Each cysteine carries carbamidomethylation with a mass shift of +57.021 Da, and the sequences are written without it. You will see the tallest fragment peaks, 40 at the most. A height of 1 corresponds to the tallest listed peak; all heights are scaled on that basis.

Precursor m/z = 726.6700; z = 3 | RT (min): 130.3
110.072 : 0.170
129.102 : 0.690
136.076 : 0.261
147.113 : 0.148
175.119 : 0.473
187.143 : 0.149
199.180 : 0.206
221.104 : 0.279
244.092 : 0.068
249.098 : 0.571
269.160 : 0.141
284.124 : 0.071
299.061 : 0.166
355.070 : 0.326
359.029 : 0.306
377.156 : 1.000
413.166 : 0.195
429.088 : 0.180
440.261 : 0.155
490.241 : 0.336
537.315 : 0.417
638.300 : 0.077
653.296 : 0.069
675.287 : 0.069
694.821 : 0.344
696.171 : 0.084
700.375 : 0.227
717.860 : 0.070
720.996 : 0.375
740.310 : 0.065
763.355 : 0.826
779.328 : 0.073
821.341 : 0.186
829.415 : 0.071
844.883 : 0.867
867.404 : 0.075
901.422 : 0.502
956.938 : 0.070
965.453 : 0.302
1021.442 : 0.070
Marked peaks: 175.119 y1+, 440.261 y4+, 537.315 y5+, 269.160 y5++, 700.375 y6+, 829.415 y7+, 694.821 y11++, 763.355 y12++, 844.883 y13++, 901.422 y14++, 965.453 y15++, 249.098 b2+, 377.156 b3+, 490.241 b4+, 653.296 b5+, 675.287 b10++, 821.341 b12++, 956.938 y15-NH3++, 221.104 a2+, 720.996 p-NH3+++, 110.072 Imm-H, 136.076 Imm-Y
Interpretation: [-17.0265]-QHQLYHCQRDEYPPPAR [0.99]
Cleavages seen: 10 of 16
From protein: Ciliary microtubule inner protein 2A (CIMIP2A, Q6J272)
Neutral mass: 2176.988 Da
Residues the ladder does not order: Q1-H2, C7-D10, P14-A16

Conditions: Organism(s): Homo sapiens. Experimental condition: material: ejaculated spermatozoa. Enzymatic digestion was performed using trypsin. These are HCD spectra.